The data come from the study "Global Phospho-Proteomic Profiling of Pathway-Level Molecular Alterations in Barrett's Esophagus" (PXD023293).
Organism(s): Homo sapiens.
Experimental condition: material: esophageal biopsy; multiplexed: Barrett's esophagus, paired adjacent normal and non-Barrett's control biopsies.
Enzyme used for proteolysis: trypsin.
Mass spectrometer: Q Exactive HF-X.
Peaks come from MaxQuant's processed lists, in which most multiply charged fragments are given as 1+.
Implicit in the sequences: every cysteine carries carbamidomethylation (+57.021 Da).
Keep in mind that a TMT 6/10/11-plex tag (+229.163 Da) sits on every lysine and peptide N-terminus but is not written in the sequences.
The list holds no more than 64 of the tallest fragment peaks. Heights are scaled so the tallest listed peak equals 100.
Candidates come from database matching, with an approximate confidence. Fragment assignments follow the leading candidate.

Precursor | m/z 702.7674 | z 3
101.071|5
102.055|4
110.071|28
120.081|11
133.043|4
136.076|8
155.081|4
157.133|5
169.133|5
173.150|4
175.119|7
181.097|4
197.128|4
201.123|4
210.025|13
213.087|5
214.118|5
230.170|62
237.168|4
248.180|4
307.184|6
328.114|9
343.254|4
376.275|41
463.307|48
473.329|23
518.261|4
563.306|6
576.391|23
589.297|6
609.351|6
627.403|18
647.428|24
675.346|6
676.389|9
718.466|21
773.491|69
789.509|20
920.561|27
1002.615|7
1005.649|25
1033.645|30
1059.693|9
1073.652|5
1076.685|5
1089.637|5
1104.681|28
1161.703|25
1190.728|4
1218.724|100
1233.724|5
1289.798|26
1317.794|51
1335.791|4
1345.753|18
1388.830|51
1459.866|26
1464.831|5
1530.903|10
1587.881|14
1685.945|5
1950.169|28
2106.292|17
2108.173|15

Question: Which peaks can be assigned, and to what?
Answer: 120.081 imm(F); 201.123 internal-IS; 214.118 internal-GGV; 230.170 whole tag; 376.275 y1; 463.307 y2; 576.391 y3; 647.428 y4; 718.466 y5; 773.491 b3; 789.509 y6; 920.561 b4; 1002.615 y9; 1005.649 a5; 1033.645 b5; 1073.652 y10; 1076.685 a6; 1104.681 b6; 1161.703 b7; 1190.728 a8; 1218.724 b8; 1289.798 a9; 1317.794 b9; 1388.830 b10; 1459.866 b11; 1530.903 b12; 2106.292 prec

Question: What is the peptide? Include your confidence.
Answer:
- AKDFLAGGVAAAISK [99%]

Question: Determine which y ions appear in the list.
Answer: y1, y2, y3, y4, y5, y6, y9 and y10.

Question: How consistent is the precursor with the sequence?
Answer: -0.6 ppm, based on a calculated m/z of 702.7678.

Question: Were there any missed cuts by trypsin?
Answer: The number of missed sites is 1: after K2.

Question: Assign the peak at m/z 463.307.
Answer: The peak at m/z 463.307 comes from y2, that is, the last 2 residues (SK), charge 1+.